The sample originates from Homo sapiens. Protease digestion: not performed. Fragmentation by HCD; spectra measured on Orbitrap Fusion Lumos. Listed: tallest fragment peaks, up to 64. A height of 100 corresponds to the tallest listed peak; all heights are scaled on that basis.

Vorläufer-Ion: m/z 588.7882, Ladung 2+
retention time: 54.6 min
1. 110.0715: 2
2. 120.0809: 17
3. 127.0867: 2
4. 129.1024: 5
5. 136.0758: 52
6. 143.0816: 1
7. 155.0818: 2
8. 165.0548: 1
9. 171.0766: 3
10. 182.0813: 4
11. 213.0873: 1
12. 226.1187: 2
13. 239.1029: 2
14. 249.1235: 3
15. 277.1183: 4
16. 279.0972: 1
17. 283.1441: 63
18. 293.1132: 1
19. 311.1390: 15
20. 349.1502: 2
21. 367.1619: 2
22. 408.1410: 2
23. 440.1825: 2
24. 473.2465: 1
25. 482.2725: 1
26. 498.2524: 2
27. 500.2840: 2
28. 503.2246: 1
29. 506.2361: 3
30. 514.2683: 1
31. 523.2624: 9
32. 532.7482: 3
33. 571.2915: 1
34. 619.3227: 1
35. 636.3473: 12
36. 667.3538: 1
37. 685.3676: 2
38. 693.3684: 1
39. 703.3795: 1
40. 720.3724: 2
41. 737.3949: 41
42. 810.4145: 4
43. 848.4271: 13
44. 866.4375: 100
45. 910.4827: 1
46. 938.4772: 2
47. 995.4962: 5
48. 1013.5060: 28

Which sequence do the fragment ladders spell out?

The neutral mass calculated from the precursor m/z 588.7882 and charge 2+ is 1175.562 Da.

Reading the y ions from the C-terminus, with water plus a proton (19.018) as the start:
y1 182.0813: +163.0635 = Y
y2 239.1029: +57.0216 = G
y3 367.1619: +128.0590 = Q
y4 523.2624: +156.1005 = R
y5 636.3473: +113.0849 = L/I
y6 737.3949: +101.0476 = T
y7 866.4375: +129.0426 = E
y8 1013.5060: +147.0685 = F
Spacing between the final y ion and MH+: 163.06 = Y

Take a proton (1.007) as the start and read the b series from the N-terminus:
b2 311.1390: +310.1317 = possibly F + Y
b3 440.1825: +129.0435 = E
b? 810.4145: +370.2320 = an unread stretch
b? 938.4772: +128.0627 = Q
b? 995.4962: +57.0190 = G
Delta mass, final b ion to full peptide (MH+ minus water): 163.06 = Y

Spectrum assigned to YFETLRQGY (calc. 1175.561 Da). The ladders do not distinguish L from I.

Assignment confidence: 0.99
Marked peaks: 866.4375 y7; 283.1441 a2; 136.0758 imm Y; 737.3949 y6; 1013.5060 y8; 120.0809 imm F; 311.1390 b2; 848.4271 y7-H2O; 636.3473 y5; 523.2624 y4; 995.4962 b8; 182.0813 y1; 277.1183 internal-FE; 810.4145 b6; 249.1235 internal-FE-CO; 506.2361 y4-NH3; 440.1825 b3; 938.4772 b7; 720.3724 y6-NH3; 500.2840 internal-ETLR; 498.2524 b8++; 239.1029 y2; 349.1502 y3-H2O; 367.1619 y3; 619.3227 y5-NH3; 910.4827 a7